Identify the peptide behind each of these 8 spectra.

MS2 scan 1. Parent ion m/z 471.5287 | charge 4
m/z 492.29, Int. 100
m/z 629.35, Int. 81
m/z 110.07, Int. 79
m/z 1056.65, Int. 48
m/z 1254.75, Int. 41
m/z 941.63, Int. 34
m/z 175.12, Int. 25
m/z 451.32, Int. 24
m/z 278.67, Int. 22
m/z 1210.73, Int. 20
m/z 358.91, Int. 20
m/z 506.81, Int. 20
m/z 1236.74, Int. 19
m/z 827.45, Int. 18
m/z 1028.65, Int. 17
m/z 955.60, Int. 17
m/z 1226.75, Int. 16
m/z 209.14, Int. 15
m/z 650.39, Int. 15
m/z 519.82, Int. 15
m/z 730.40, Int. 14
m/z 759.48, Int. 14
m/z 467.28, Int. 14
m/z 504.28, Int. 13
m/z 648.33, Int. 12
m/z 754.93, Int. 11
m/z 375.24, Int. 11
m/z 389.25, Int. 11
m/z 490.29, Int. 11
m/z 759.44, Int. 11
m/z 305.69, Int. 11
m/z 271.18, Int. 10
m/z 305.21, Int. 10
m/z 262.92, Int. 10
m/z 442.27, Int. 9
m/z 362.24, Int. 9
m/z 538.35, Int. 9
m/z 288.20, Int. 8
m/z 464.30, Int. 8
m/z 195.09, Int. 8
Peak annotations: {"immonium H": 110.07, "y1": 175.12, "HG internal": 195.09, "y2-NH3": 271.18, "y2": 288.20, "whole tag": 305.21, "b2": 490.29, "y4": 492.29, "b7-H2O²⁺": 519.82, "y5": 629.35, "y6": 730.40, "b4": 759.48, "y7": 827.45, "b6": 955.60, "a7": 1028.65, "b7": 1056.65, "a9": 1226.75, "b9-H2O": 1236.74, "b9": 1254.75}
Proposed sequence: [+304.2071]-ANLRPVTPTHGFLR 0.99

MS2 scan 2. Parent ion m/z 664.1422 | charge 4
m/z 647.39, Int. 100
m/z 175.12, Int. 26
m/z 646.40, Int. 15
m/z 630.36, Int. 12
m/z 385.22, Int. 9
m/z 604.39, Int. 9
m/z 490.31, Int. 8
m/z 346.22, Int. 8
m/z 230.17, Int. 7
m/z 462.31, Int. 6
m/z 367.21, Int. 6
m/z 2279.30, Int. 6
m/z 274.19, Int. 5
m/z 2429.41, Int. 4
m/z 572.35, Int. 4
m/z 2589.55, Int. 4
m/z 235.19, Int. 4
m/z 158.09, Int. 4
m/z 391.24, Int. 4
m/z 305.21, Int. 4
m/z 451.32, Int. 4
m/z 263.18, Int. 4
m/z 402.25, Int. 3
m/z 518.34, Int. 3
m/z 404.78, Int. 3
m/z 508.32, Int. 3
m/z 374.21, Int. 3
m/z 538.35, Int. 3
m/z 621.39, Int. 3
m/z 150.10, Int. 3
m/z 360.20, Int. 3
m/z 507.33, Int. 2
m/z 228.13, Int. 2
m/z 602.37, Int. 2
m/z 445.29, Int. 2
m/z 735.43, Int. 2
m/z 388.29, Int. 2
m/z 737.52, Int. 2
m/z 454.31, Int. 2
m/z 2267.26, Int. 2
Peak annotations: {"whole tag": 305.21, "b2²⁺": 404.78, "y1": 451.32, "b3²⁺": 454.31, "b4²⁺": 518.34, "y2": 538.35, "y3-CH4SO": 621.39, "y4-CH4SO": 735.43, "b1": 737.52}
Proposed sequence: [+304.2071]-K[+304.2071]AVQQSGDK[+304.2071]NM[+15.9949]SK[+304.2071] 0.90

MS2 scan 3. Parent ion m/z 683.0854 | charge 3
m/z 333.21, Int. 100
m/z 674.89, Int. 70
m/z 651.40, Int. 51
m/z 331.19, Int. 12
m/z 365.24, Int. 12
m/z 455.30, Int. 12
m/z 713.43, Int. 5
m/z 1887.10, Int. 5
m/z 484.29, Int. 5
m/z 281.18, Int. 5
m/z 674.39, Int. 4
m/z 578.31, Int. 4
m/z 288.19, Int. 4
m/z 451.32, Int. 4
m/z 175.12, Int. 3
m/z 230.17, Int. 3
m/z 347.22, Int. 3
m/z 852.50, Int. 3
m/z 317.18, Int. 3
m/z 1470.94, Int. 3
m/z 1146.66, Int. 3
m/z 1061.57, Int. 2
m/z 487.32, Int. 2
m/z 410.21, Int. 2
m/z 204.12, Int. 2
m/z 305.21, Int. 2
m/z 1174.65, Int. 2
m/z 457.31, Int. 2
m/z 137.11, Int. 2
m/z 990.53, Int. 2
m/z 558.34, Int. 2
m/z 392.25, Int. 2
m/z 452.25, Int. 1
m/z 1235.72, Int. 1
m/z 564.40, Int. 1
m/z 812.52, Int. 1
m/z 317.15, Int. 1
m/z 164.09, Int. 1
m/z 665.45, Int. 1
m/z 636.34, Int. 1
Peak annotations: {"whole tag": 305.21, "b1": 392.25, "y1": 451.32, "y2": 564.40, "b3": 578.31, "y3": 665.45, "y4": 812.52, "b6": 1235.72}
Proposed sequence: [+304.2071]-SGEPQK[+304.2071]FTLK[+304.2071] 0.90

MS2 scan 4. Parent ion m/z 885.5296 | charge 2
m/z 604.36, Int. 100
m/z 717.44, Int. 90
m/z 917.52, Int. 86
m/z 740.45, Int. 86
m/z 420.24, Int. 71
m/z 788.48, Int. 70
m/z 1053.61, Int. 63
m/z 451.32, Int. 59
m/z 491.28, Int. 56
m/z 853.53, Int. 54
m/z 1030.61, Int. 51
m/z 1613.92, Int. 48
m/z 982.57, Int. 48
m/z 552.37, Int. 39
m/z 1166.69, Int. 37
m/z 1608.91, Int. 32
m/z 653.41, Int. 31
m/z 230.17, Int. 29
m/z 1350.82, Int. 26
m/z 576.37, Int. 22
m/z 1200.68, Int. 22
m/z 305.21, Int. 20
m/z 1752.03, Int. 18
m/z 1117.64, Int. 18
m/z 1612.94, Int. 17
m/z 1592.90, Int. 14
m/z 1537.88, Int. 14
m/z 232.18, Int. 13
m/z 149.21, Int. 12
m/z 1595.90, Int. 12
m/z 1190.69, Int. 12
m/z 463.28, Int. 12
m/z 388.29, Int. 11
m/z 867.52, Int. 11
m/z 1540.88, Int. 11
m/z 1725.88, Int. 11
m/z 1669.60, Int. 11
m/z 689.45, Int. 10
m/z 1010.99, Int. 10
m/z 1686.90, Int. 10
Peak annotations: {"whole tag": 305.21, "b1": 420.24, "y1": 451.32, "a2": 463.28, "b2": 491.28, "y2": 552.37, "a3": 576.37, "b3": 604.36, "y3": 653.41, "a4": 689.45, "b4": 717.44, "y4": 740.45, "b5": 788.48, "y5": 853.53, "b6": 917.52, "y6": 982.57, "b7": 1030.61, "y7": 1053.61, "b8": 1117.64, "y8": 1166.69, "b9-H2O": 1200.68, "y10": 1350.82}
Proposed sequence: [+304.2071]-DALLAELSTTK[+304.2071] 0.99

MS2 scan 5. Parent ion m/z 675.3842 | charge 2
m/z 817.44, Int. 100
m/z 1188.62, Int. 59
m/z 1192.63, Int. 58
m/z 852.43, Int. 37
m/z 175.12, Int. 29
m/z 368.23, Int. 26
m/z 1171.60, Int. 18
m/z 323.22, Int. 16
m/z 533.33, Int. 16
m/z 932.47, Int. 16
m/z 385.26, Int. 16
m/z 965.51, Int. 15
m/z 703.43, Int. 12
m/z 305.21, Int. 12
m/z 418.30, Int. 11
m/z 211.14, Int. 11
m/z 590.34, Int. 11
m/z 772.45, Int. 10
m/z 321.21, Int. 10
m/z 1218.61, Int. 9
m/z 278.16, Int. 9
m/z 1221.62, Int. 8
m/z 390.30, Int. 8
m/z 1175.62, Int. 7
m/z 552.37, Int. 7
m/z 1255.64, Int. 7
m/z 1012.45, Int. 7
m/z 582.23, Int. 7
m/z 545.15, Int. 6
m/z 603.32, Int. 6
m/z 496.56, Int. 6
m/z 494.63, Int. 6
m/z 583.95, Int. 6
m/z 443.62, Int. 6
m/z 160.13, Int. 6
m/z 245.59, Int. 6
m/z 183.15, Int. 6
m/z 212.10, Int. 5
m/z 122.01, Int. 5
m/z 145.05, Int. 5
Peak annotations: {"y1": 175.12, "IP-CO internal": 183.15, "IP internal": 211.14, "whole tag": 305.21, "y3-NH3": 368.23, "y3": 385.26, "a1": 390.30, "b1": 418.30, "b2": 533.33, "b3": 590.34, "b4": 703.43, "y7": 817.44, "b5": 852.43, "y8": 932.47, "b6": 965.51}
Proposed sequence: [+304.2071]-LDGLC[+45.9877]IPLR 0.90

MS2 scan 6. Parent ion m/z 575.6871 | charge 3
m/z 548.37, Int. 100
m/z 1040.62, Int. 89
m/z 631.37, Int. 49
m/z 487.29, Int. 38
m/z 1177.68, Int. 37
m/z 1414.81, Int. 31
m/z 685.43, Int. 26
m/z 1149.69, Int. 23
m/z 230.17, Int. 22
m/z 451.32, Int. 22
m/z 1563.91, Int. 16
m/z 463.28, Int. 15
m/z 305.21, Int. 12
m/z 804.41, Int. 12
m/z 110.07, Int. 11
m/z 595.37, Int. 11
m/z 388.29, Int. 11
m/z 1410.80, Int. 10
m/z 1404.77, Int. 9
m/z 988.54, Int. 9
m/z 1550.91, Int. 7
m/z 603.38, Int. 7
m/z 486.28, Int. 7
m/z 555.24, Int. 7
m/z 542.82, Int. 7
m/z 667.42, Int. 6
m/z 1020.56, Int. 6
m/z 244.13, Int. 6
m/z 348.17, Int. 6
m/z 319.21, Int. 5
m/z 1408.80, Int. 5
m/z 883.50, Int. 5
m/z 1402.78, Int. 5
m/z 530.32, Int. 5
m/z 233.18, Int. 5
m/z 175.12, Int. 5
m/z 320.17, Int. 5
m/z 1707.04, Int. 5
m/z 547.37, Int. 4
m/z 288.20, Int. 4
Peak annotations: {"immonium H": 110.07, "whole tag": 305.21, "y1": 451.32, "y2": 548.37, "y3-H2O": 667.42, "y3": 685.43, "y5-H2O": 883.50, "y6": 988.54, "b4": 1040.62, "a5": 1149.69, "b5": 1177.68}
Proposed sequence: [+304.2071]-K[+304.2071]STDHPK[+304.2071] 0.99

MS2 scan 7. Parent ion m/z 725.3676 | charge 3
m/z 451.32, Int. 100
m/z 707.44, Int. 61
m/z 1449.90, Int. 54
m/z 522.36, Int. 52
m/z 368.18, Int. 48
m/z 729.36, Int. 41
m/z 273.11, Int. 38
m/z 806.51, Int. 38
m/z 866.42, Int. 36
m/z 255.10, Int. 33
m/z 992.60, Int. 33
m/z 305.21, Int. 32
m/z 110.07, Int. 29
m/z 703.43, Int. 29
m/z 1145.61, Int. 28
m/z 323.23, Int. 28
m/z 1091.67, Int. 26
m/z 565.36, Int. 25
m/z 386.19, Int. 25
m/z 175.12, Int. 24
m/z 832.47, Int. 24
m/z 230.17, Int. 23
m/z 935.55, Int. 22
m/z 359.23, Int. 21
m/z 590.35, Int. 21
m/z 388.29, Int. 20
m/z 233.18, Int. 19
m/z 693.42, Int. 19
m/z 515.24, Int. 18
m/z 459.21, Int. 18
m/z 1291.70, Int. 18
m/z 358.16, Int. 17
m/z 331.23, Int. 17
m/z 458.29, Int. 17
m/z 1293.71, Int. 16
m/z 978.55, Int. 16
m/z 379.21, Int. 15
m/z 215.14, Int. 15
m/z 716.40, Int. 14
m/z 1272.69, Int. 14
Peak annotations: {"immonium H": 110.07, "whole tag": 305.21, "y1": 451.32, "b3": 590.35, "b4": 703.43, "y3": 729.36, "b5": 832.47, "y4": 866.42, "b9": 1145.61}
Proposed sequence: [+304.2071]-GDLLEGANAYHC[+45.9877]EK[+304.2071] 0.90

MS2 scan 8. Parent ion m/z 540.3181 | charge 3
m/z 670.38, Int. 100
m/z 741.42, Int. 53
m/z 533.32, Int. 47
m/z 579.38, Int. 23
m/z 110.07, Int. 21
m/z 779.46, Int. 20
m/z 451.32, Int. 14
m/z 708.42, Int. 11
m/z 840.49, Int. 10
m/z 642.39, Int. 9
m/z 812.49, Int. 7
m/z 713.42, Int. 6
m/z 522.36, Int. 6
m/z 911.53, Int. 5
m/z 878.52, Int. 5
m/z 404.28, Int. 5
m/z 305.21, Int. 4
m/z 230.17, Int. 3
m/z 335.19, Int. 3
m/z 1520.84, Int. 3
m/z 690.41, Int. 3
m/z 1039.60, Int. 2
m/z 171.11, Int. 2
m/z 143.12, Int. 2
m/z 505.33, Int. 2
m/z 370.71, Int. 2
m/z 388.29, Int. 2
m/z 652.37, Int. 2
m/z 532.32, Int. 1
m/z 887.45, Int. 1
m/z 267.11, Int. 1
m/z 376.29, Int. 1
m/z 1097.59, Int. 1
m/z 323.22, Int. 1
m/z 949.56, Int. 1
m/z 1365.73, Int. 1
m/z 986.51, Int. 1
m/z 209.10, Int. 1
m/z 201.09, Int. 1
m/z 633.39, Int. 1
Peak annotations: {"immonium H": 110.07, "AV-CO internal": 143.12, "AV internal": 171.11, "AE internal": 201.09, "HA internal": 209.10, "EH internal": 267.11, "whole tag": 305.21, "a1": 376.29, "b1": 404.28, "y1": 451.32, "a2": 505.33, "y2": 522.36, "b2": 533.32, "y3": 579.38, "a3": 642.39, "b3-H2O": 652.37, "b3": 670.38, "y4-H2O": 690.41, "y4": 708.42, "a4": 713.42, "b4": 741.42, "y5": 779.46, "a5": 812.49, "b5": 840.49, "y6": 878.52, "b6": 911.53, "y7": 949.56, "b8": 1097.59}
Proposed sequence: [+304.2071]-VEHAVAEGAK[+304.2071] 0.99

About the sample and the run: Sample origin: Mus musculus. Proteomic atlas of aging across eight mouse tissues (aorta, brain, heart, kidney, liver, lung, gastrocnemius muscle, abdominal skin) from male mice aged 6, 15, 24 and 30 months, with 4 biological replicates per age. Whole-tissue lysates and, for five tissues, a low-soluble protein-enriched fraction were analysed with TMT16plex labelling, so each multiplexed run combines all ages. Proteins were digested with trypsin. Acquisition was done on Orbitrap Fusion Lumos.